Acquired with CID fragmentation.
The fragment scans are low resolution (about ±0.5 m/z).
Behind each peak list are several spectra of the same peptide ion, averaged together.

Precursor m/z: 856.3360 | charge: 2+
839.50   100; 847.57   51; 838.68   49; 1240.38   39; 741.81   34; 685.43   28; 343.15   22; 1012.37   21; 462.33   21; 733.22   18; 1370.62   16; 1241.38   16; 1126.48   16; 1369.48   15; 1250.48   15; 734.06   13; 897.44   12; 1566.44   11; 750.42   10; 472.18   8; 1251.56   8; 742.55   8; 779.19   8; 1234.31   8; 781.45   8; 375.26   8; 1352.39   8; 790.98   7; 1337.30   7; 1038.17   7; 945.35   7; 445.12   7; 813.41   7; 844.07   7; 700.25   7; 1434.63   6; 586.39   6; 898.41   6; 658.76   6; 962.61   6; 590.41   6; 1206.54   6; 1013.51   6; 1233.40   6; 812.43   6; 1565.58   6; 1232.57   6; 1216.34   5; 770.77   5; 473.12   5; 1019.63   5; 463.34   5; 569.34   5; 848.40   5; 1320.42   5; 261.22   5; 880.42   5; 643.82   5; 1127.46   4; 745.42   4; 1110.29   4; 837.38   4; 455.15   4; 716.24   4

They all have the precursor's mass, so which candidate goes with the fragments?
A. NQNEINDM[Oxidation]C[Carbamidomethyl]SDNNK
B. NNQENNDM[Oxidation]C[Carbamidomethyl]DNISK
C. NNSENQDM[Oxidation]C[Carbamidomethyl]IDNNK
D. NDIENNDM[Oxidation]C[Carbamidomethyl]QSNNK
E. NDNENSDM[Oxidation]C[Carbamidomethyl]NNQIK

The answer is NDIENNDM[Oxidation]C[Carbamidomethyl]QSNNK, option D. Matches (b and y ions) = 4 for A, 3 for B, 6 for C, 20 for D and 5 for E.

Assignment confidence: almost certain, 99%
Interpreted peaks:
ion	m/z
y2	261.22
y3	375.26
y4	462.33
y5	590.41
y6	750.42
y7	897.44
y8	1012.37
y9	1126.48
y10	1240.38
y11	1369.48
y11 2+	685.43
y12 2+	741.81
b3	343.15
b4	472.18
b5	586.39
b6	700.25
b10	1250.48
b13	1565.58
y4-NH3	445.12
y7-NH3	880.42
b4-NH3	455.15
b5-NH3	569.34
b8-NH3	945.35
b10-H2O	1232.57
b10-NH3	1233.40
b11-NH3	1320.42
b12-NH3	1434.63
parent-H2O 2+	847.57
y4 isotope	463.34
y7 isotope	898.41
y8 isotope	1013.51
y9 isotope	1127.46
y10 isotope	1241.38
b10 isotope	1251.56
y11 isotope	1370.62